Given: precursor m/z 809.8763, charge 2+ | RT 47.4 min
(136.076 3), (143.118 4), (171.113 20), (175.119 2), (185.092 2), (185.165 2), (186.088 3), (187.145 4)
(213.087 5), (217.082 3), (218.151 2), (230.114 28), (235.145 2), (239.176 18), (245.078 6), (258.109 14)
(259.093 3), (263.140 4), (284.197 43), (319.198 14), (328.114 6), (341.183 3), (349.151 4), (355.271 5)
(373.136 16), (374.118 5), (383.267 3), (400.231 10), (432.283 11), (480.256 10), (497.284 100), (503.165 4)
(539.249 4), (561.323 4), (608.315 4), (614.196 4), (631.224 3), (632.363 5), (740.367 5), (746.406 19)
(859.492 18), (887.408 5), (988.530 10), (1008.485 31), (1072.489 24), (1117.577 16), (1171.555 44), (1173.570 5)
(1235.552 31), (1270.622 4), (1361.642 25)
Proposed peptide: (+57.02)-AEDEEEINAELTAK 0.55; or AE(+57.02)DEEEINAELTAK 0.15
Ions assigned for the first candidate: y(2) at 218.151, a(2) at 230.114, b(2) at 258.109, y(3) at 319.198, b(3) at 373.136, internal EDE at 374.118, y(4) at 432.283, internal EDEE at 503.165, y(5) at 561.323, b(5) at 631.224, y(6) at 632.363, y(7) at 746.406, y(8) at 859.492, y(9) at 988.530, y(10) at 1117.577, y(12) at 1361.642

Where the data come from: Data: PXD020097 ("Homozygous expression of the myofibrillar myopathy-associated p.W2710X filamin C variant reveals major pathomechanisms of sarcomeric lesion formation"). Material from Mus musculus was analysed. The enzyme used for digestion was trypsin. Measurements were performed with Q Exactive as the instrument.